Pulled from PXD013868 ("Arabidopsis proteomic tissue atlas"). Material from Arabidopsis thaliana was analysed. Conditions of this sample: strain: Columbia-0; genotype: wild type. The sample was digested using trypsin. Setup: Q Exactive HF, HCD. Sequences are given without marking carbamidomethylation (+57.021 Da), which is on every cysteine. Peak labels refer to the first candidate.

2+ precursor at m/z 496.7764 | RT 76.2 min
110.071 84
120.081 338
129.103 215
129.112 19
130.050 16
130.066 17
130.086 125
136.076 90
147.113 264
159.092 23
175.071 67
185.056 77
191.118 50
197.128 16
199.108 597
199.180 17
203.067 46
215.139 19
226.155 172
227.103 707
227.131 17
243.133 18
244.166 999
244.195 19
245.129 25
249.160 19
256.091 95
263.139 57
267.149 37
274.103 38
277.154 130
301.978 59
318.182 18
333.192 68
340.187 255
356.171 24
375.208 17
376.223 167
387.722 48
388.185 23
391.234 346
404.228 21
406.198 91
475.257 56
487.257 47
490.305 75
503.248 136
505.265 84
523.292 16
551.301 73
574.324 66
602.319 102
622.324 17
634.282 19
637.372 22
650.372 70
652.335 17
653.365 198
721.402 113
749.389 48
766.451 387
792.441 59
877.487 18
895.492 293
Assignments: [(147.113, "y1"), (244.166, "y2"), (391.234, "y3"), (490.305, "y4"), (653.365, "y5"), (766.451, "y6"), (895.492, "y7"), (227.103, "b2"), (340.187, "b3"), (503.248, "b4"), (602.319, "b5"), (749.389, "b6"), (129.103, "y1-H2O"), (130.086, "y1-NH3"), (226.155, "y2-H2O"), (877.487, "y7-H2O"), (199.108, "a2"), (475.257, "a4"), (574.324, "a5"), (215.139, "internal EL-CO"), (243.133, "internal EL"), (245.129, "internal FP"), (249.160, "internal LY-CO"), (263.139, "internal YV"), (277.154, "internal LY"), (376.223, "internal LYV"), (388.185, "internal ELY-H2O"), (406.198, "internal ELY"), (505.265, "internal ELYV"), (523.292, "internal LYVF"), (120.081, "immonium F"), (136.076, "immonium Y")]
Call: PELYVFPK
Certainty: 50%
Alternative assignments: PEIYVFPK (confidence 50%)